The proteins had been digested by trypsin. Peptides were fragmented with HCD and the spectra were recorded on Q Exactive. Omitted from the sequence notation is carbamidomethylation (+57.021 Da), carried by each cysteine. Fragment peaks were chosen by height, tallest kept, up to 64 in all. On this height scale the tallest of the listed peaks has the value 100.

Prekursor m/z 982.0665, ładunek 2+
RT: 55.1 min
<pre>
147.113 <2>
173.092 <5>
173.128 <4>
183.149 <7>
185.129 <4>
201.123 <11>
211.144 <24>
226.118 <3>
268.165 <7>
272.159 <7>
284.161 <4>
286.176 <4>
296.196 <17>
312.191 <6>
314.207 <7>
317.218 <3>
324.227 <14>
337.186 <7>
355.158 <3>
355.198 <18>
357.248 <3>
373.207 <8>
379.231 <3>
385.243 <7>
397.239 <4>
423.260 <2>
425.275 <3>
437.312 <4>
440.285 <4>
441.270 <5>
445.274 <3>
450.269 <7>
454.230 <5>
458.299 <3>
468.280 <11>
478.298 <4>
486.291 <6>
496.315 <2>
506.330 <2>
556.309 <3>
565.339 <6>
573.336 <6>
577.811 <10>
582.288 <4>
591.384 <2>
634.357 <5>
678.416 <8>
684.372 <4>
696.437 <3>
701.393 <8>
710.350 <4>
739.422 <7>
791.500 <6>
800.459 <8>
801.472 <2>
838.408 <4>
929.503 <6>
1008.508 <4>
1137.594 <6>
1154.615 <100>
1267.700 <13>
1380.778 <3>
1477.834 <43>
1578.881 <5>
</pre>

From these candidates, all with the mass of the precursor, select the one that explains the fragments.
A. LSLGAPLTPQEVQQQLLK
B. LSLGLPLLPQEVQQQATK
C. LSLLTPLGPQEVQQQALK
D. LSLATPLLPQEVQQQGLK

D
The counts of b and y ions that match are 3 for A, 3 for B, 3 for C and 19 for D.

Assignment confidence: 99%
Explained peaks: 147.113 -> y1, 317.218 -> y3, 445.274 -> y4, 573.336 -> y5, 701.393 -> y6, 800.459 -> y7, 929.503 -> y8, 1154.615 -> y10, 577.811 -> y10(2+), 1267.700 -> y11, 634.357 -> y11(2+), 1380.778 -> y12, 1477.834 -> y13, 739.422 -> y13(2+), 1578.881 -> y14, 201.123 -> b2, 314.207 -> b3, 385.243 -> b4, 486.291 -> b5, 556.309 -> y5-NH3, 684.372 -> y6-NH3, 1137.594 -> y10-NH3, 296.196 -> b3-H2O, 468.280 -> b5-H2O, 565.339 -> b6-H2O, 678.416 -> b7-H2O, 791.500 -> b8-H2O, 173.128 -> a2, 357.248 -> a4, 458.299 -> a5, 173.092 -> internal-AT, 183.149 -> internal-PL-CO, 185.129 -> internal-LA, 211.144 -> internal-PL, 226.118 -> internal-PQ, 268.165 -> internal-LAT-H2O, 272.159 -> internal-SLA, 286.176 -> internal-LAT, 312.191 -> internal-TPL, 324.227 -> internal-PLL, 355.158 -> internal-PQE, 373.207 -> internal-SLAT, 425.275 -> internal-TPLL, 454.230 -> internal-PQEV, 582.288 -> internal-PQEVQ, 710.350 -> internal-PQEVQQ